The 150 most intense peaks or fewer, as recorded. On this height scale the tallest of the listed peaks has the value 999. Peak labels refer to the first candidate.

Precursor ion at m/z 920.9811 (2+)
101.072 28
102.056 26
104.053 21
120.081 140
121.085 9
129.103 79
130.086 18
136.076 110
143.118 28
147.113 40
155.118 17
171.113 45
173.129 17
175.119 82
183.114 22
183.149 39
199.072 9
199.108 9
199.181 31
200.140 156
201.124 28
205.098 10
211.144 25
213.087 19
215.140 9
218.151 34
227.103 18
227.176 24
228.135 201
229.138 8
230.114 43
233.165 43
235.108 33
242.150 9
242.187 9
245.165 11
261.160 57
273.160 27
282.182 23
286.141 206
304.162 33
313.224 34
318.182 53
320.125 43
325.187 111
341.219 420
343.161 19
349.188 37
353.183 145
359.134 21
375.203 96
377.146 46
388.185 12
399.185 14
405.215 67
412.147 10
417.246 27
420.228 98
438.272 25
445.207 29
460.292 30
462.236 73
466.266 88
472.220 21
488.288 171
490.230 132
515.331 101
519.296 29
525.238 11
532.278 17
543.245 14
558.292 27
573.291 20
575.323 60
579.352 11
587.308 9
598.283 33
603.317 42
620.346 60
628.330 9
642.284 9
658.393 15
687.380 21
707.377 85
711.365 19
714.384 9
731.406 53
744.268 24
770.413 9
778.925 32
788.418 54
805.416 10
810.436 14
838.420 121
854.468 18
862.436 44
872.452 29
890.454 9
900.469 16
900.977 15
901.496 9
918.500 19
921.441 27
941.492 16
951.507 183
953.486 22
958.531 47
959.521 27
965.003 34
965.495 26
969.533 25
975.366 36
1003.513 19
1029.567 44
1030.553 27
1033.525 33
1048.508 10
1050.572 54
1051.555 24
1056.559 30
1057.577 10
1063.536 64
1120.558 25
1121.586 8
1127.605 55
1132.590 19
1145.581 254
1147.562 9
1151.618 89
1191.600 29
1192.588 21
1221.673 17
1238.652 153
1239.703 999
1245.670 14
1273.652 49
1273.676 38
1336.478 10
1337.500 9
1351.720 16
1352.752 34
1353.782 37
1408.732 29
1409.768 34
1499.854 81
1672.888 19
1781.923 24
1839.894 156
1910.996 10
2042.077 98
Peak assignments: 104.053 imm M, 120.081 imm F, 121.085 imm F isotope, 129.103 y1-H2O, 130.086 y1-NH3, 143.118 a2, 147.113 y1, 171.113 b2, 200.140 y2-H2O, 201.124 y2-NH3, 218.151 y2, 286.141 b3, 318.182 internal FGI, 320.125 internal GDF, 349.188 y3, 377.146 internal GDFG, 405.215 internal FGIS, 420.228 y4, 462.236 a5, 472.220 b5-H2O, 490.230 b5, 519.296 y5, 575.323 a6, 603.317 b6, 620.346 y6, 707.377 y7, 838.420 y8, 872.452 b9-H2O, 890.454 b9, 951.507 y9, 1050.572 y10, 1151.618 y11, 1238.652 y12
Proposed sequence: LGDFGISTVLMSTVAMAK
Reliability: 99%
Next best: none
Modifications: none
Chemical formula: C81H137N19O25S2
Monoisotopic mass: 1839.9474 Da
Precursor mass error: +0.1 ppm
Share of listed intensity explained: 29%
Backbone bonds with an ion: 15 of 17
Protein: non-specific serine/threonine protein kinase (Tb05.26K5.430, Q57ZV8)
Stretches of unproven order: L1-G2, F4-G5

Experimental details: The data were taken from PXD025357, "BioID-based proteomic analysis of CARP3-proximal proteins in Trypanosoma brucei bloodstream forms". The sample material stems from Trypanosoma brucei. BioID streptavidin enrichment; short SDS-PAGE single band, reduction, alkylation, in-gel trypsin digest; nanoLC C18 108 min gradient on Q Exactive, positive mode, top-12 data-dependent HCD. Sample conditions: material: cells; time: bloodstream form. Digest: trypsin. Source instrument: Q Exactive. Fragment peaks have been charge-reduced to 1+ wherever their charge could be determined.